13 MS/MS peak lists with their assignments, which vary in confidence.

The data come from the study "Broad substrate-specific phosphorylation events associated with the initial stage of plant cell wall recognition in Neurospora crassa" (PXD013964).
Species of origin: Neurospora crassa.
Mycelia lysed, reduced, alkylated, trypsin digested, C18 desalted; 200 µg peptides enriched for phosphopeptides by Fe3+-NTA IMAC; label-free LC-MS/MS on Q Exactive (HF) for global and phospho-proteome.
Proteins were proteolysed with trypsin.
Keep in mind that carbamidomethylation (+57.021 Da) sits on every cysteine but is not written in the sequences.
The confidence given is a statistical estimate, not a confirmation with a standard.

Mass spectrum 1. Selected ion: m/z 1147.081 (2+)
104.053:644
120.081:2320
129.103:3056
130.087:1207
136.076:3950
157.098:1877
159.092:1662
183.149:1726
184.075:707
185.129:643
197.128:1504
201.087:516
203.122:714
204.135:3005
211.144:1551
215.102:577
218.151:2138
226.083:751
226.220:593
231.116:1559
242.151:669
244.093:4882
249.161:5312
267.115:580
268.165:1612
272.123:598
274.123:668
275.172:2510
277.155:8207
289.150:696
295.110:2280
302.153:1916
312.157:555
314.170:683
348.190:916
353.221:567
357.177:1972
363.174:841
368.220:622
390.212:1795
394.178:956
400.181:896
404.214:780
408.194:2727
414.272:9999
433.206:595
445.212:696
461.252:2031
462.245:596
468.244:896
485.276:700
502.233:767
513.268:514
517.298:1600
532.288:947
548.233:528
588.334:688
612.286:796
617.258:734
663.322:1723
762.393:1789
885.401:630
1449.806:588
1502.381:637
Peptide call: GVDQIIFIASNDAWVMAAWGK picked at isotope +1 (95%)
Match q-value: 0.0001
Peak identities: immonium M 104.053; immonium F 120.081; a2 129.103; y1-NH3 130.087; b2 157.098; immonium W 159.092; y2 204.135; b3 272.123; int(MAA) 274.123; int(VMA) 302.153; int(DQI) 357.177; y3 390.212; b4 400.181; y4 461.252; b5 513.268; y5 532.288; y6 663.322; y7 762.393

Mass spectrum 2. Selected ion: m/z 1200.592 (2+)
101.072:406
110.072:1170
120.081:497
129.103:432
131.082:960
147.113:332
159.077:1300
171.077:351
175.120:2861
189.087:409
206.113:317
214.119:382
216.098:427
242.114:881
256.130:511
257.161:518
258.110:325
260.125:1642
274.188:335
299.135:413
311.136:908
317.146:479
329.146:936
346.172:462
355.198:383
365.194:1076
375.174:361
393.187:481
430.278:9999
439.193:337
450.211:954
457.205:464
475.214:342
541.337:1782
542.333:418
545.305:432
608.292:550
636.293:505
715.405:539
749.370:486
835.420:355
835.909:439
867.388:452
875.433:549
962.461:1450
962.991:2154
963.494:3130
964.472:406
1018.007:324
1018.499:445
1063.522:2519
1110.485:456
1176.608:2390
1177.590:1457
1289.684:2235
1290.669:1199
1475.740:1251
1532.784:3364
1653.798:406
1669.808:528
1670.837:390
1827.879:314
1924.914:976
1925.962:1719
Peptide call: SATSQPGTHGWLLTSCGLDGVVR picked at isotope +1 (99%)
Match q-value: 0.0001
Peak identities: immonium Q 101.072; immonium H 110.072; a2 131.082; b2 159.077; int(TS-H2O) 171.077; y1 175.120; int(TS) 189.087; int(SQ) 216.098; b3-H2O 242.114; int(PGT) 256.130; y2-NH3 257.161; b3 260.125; y2 274.188; int(TSQ-H2O) 299.135; int(TSQ) 317.146; b4-H2O 329.146; int(PGTH) 393.187; y4 430.278; int(PGTHG) 450.211; b5-H2O 457.205; b5 475.214; y5 545.305; y7 715.405; y15²⁺ 835.420; b9 867.388; y8 875.433; y9 962.461; y18²⁺ 962.991; y18²⁺ M+1 963.494; y19-H2O²⁺ 1018.007; y19-NH3²⁺ 1018.499; y10 1063.522; b11 1110.485; y11 1176.608; y12 1289.684; y13 1475.740; y14 1532.784

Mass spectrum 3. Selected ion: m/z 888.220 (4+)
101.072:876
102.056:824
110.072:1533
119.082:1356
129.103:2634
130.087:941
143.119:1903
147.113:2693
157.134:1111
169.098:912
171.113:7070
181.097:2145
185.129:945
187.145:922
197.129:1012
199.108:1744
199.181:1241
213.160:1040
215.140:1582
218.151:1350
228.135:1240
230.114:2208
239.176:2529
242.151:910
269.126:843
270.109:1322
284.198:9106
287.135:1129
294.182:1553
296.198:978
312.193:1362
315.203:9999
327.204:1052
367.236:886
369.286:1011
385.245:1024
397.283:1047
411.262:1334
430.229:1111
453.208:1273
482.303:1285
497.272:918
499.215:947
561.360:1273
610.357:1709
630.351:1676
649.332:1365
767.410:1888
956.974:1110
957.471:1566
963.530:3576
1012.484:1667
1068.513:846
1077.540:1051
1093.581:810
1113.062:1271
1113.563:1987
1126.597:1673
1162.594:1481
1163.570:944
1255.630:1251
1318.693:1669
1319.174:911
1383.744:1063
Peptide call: VAIITQGTEPTIVAIQGEDEVKEYPVHSIDPAK picked at isotope +2 (95%)
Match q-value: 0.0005
Peak identities: immonium Q 101.072; immonium E 102.056; immonium H 110.072; y1-H2O 129.103; y1-NH3 130.087; a2 143.119; y1 147.113; int(AI-CO) 157.134; int(PA) 169.098; b2 171.113; int(PT-H2O) 181.097; int(AI) 185.129; int(IT-CO) 187.145; int(PV) 197.129; int(PT) 199.108; int(IV) 213.160; int(IT) 215.140; y2 218.151; int(TQ) 230.114; int(IQ) 242.151; int(TQG-H2O) 269.126; b3 284.198; int(TQG) 287.135; int(PTI-H2O) 294.182; int(PTI) 312.193; y3 315.203; a4 369.286; int(TIVA) 385.245; b4 397.283; int(PTIV) 411.262; y4 430.229; int(HSID) 453.208; int(PTIVA) 482.303; y6 630.351; int(PVHSID) 649.332; y7 767.410; y17²⁺ 956.974; y17²⁺ M+1 957.471; y9 963.530; y18-NH3²⁺ 1012.484; y19²⁺ 1077.540; b11-H2O 1093.581; y20²⁺ 1113.062; y20²⁺ M+1 1113.563; y10 1126.597; y21²⁺ 1162.594; y11 1255.630; y12 1383.744

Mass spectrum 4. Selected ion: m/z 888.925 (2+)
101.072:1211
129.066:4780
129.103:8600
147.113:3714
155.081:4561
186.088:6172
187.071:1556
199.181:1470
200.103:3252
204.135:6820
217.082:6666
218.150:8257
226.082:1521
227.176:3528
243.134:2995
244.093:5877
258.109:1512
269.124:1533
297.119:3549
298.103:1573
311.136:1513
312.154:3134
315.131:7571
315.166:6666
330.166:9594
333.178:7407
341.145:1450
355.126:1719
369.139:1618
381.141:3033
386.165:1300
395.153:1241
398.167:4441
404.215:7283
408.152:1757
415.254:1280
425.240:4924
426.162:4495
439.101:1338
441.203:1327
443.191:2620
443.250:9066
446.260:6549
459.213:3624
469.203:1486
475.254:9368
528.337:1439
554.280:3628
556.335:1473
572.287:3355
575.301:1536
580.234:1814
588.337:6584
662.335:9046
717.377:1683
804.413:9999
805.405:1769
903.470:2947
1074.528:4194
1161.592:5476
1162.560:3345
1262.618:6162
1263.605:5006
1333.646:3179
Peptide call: GAANEATSGNVSELAGEAK picked at isotope +1 (95%)
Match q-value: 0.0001
Peak identities: a2 101.072; b2 129.066; y1-H2O 129.103; y1 147.113; b3 200.103; y2 218.150; int(AGE) 258.109; b4-NH3 297.119; int(ANE) 315.131; y3-NH3 330.166; int(AANE) 386.165; y4 404.215; b5-NH3 426.162; b5 443.191; y5 475.254; y12-H2O²⁺ 572.287; y6 588.337; y7 717.377; y8 804.413; y9 903.470; y11 1074.528; y12 1161.592; y13 1262.618; y14 1333.646

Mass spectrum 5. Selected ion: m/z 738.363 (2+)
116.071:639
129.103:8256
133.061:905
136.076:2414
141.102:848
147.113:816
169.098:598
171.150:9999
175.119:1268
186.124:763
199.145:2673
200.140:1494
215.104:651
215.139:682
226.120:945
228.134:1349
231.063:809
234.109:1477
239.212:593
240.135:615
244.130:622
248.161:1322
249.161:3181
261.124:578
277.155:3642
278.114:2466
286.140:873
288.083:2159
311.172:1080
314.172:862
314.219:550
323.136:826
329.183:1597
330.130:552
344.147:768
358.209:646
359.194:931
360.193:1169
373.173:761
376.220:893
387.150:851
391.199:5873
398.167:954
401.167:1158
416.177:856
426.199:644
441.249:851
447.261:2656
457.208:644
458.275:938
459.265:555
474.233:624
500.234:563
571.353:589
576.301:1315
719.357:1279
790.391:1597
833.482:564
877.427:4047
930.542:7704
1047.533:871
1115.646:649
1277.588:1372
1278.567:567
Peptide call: VVDDGLSAE(+14.02)EAQTK (85%); none of these (15%)
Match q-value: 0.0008
Peak identities: y1-H2O 129.103; y1 147.113; a2 171.150; b2 199.145; y2 248.161; int(DGL) 286.140; int(DDG) 288.083; b3 314.172; int(GLSA) 329.183; int(VDD) 330.130; int(AE(+14.02)E) 344.147; y3-H2O 358.209; y3-NH3 359.194; int(DGLS) 373.173; y3 376.220; int(VDDG) 387.150; int(DDGL) 401.167; y4 447.261; y5 576.301; y6 719.357; y7 790.391; y8 877.427; y10 1047.533; y12 1277.588

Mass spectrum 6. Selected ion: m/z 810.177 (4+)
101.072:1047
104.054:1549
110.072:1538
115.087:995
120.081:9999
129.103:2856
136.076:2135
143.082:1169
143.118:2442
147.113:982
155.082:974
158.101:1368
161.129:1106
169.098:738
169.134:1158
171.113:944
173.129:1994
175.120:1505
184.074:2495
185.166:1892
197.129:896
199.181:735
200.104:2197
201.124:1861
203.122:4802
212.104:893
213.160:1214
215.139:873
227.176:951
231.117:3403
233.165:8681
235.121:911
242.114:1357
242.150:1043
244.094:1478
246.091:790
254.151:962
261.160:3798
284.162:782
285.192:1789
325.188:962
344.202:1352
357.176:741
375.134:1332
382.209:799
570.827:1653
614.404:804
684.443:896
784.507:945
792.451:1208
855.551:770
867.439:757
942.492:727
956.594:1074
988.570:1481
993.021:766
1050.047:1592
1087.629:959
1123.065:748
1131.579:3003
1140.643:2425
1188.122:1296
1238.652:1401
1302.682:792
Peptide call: FLATSLQTIYNTYRPNHEMTAAVINLVR picked at isotope +1 (98%)
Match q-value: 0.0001
Peak identities: immonium Q 101.072; immonium M 104.054; immonium H 110.072; int(AA-CO) 115.087; immonium F 120.081; immonium Y 136.076; int(AA) 143.082; int(AV-CO) 143.118; int(AV) 171.113; int(SL-CO) 173.129; y1 175.120; int(VI-CO) 185.166; int(TI-H2O) 197.129; int(SL) 201.124; int(PN) 212.104; int(VI) 213.160; int(TI) 215.139; a2 233.165; int(LQ) 242.150; b2 261.160; y5 614.404; y7 784.507; y8 855.551; b16²⁺ 942.492; y9 956.594; y17²⁺ 993.021; y18²⁺ 1050.047; y10 1087.629; y19-NH3²⁺ 1123.065; y19²⁺ 1131.579; y20²⁺ 1188.122; y21²⁺ 1238.652; y22²⁺ 1302.682

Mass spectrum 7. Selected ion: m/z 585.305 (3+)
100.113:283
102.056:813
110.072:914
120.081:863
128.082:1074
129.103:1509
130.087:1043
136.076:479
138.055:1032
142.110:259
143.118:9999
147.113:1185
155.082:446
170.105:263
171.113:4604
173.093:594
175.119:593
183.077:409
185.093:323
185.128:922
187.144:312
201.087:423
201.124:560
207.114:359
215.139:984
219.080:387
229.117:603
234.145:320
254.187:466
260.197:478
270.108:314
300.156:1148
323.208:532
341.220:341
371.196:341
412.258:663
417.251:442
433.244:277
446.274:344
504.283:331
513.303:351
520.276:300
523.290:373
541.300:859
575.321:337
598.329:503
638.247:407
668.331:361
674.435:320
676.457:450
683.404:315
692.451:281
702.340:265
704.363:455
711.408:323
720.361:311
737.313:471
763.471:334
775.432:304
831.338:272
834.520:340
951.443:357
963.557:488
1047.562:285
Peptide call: not identified

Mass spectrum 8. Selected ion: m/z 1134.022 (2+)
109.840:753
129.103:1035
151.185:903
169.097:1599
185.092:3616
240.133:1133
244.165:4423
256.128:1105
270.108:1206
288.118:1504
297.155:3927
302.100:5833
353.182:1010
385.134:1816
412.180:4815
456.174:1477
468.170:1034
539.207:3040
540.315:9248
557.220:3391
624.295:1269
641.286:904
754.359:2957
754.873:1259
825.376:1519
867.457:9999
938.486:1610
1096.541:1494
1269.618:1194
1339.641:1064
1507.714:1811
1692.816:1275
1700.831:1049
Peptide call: ADDATTPSPAAGDSAAPTEPAQPK picked at isotope +1 (90%)
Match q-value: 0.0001
Peak identities: y1-H2O 129.103; int(PA) 169.097; int(PS) 185.092; int(PAA) 240.133; y2 244.165; int(SPA) 256.128; int(DAT-H2O) 270.108; int(DAT) 288.118; int(PAQ) 297.155; b3 302.100; int(PSPA) 353.182; int(PAAGD) 412.180; b5-H2O 456.174; y5 540.315; b6-H2O 557.220; int(PTEPAQ) 624.295; y16²⁺ 754.359; y8 867.457; y9 938.486; y14 1339.641; y16 1507.714

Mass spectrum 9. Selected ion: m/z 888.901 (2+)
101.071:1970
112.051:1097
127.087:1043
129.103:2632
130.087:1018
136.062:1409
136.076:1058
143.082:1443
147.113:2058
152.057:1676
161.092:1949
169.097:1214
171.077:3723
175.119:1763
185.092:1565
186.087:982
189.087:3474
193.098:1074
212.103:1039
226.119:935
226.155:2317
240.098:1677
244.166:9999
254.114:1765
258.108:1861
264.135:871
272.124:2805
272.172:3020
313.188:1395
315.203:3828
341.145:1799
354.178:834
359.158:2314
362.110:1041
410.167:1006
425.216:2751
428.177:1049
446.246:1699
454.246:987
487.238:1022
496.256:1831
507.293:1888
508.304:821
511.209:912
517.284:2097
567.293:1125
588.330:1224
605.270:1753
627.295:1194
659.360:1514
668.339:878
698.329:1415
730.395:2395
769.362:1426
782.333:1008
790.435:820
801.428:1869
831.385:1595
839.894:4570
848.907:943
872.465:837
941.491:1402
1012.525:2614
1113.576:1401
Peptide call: TSTSSTTAS(+79.97)AAAAAAMAPK picked at isotope +1 (98%)
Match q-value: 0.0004
Peak identities: y1-H2O 129.103; y1-NH3 130.087; int(AA) 143.082; y1 147.113; a2 161.092; int(AP) 169.097; b2-H2O 171.077; b2 189.087; y2-H2O 226.155; y2 244.166; b3-H2O 272.124; y3 315.203; b4-H2O 359.158; y4 446.246; y5 517.284; y7 659.360; y8 730.395; y9 801.428; y10 872.465; y11-H3PO4 941.491; y12-H3PO4 1012.525; y13-H3PO4 1113.576

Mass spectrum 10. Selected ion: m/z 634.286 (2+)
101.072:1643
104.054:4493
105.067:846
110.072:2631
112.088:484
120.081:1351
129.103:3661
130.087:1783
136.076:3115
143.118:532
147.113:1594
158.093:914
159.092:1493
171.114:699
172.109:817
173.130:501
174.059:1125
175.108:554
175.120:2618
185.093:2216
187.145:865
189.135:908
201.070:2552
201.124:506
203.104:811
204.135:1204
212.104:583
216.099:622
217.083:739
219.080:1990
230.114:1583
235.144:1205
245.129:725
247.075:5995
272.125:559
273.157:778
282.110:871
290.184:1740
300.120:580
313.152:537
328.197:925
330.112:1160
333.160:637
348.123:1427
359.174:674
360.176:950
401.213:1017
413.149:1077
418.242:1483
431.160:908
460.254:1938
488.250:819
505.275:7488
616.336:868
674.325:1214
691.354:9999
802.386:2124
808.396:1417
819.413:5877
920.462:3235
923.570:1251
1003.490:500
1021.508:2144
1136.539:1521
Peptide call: MDTTQWSQTR(+14.02) (85%); none of these (15%)
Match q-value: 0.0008
Peak identities: immonium Q 101.072; immonium M 104.054; immonium W 159.092; y1-NH3 172.109; int(TT-CO) 175.108; int(TT-H2O) 185.093; y1 189.135; int(TT) 203.104; int(TQ-H2O) 212.104; int(SQ) 216.099; int(DT) 217.083; a2 219.080; int(TQ) 230.114; b2 247.075; y2-NH3 273.157; y2 290.184; b3-H2O 330.112; b3 348.123; y3-NH3 401.213; y3 418.242; b4-H2O 431.160; y4-NH3 488.250; y4 505.275; y5-NH3 674.325; y5 691.354; y6-NH3 802.386; y6 819.413; y7 920.462; y8-H2O 1003.490; y8 1021.508; y9 1136.539

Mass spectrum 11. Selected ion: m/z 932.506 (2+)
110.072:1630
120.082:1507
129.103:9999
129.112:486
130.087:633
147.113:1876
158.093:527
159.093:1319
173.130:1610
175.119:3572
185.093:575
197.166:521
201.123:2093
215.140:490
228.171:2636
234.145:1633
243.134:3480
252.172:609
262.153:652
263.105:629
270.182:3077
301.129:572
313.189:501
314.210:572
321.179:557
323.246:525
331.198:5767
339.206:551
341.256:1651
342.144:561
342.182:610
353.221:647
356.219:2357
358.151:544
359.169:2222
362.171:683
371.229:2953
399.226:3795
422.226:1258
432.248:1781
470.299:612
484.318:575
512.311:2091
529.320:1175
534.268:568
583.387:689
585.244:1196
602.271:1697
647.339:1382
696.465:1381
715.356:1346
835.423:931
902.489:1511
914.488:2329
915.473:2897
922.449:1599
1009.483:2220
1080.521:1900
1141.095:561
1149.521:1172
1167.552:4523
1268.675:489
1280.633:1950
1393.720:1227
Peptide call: VKLELLSASSTSSQTPSK picked at isotope +1 (99%)
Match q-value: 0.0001
Peak identities: y1-H2O 129.103; y1-NH3 130.087; y1 147.113; b2 228.171; y2 234.145; y3-H2O 313.189; int(LLS) 314.210; b3-H2O 323.246; y3 331.198; b3 341.256; int(KLE-H2O) 353.221; int(LEL) 356.219; int(KLE) 371.229; y4 432.248; b4 470.299; int(KLEL) 484.318; b5 583.387; y6 647.339; b6 696.465; y8 835.423; y9 922.449; y10 1009.483; y11 1080.521; y12 1167.552; y13 1280.633; y14 1393.720

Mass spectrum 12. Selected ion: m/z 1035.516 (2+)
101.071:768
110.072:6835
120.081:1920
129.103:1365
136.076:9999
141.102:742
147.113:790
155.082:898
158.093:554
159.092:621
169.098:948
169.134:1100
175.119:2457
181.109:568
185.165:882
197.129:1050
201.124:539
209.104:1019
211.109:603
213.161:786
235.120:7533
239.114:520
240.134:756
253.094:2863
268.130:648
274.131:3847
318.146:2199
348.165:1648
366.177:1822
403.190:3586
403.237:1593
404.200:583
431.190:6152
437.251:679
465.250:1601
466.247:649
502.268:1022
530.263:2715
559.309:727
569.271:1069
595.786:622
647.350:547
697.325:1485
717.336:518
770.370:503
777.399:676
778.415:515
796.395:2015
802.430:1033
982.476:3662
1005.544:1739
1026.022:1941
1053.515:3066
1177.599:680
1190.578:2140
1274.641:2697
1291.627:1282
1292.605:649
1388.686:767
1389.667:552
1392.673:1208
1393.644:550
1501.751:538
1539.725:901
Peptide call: none found

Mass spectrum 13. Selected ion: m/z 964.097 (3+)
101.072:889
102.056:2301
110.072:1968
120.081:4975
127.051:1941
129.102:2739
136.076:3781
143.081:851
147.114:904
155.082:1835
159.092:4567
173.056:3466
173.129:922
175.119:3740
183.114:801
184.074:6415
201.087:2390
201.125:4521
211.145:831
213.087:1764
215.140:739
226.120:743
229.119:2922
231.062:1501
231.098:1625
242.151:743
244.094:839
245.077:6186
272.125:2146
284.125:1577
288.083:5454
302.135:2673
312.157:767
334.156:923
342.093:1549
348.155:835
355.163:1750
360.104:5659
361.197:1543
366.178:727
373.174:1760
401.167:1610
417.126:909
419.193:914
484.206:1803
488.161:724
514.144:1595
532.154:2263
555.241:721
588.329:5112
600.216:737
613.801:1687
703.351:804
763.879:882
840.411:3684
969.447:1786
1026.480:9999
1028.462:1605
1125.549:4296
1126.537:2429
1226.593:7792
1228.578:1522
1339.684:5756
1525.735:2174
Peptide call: GDDEDLATEAAEFWLTVGEHDNLWR picked at isotope +1 (99%)
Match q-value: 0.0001
Peak identities: immonium E 102.056; immonium H 110.072; immonium F 120.081; int(AA) 143.081; immonium W 159.092; b2 173.056; int(TV-CO) 173.129; y1 175.119; int(TV-H2O) 183.114; int(EA) 201.087; int(TV) 201.125; int(TE-H2O) 213.087; int(LT) 215.140; int(DL) 229.119; int(DD) 231.062; int(TE) 231.098; int(DE) 245.077; int(EAA) 272.125; int(ATE-H2O) 284.125; b3 288.083; int(ATE) 302.135; int(FW) 334.156; int(DDE-H2O) 342.093; int(AEF) 348.155; int(DDE) 360.104; y2 361.197; int(ATEA) 373.174; int(EAAE) 401.167; b4 417.126; int(AAEF) 419.193; b5-H2O 514.144; b5 532.154; y4 588.329; y10²⁺ 613.801; y5 703.351; y6 840.411; y7 969.447; y8 1026.480; y9 1125.549; y10 1226.593; y21-NH3²⁺ 1228.578; y11 1339.684; y12 1525.735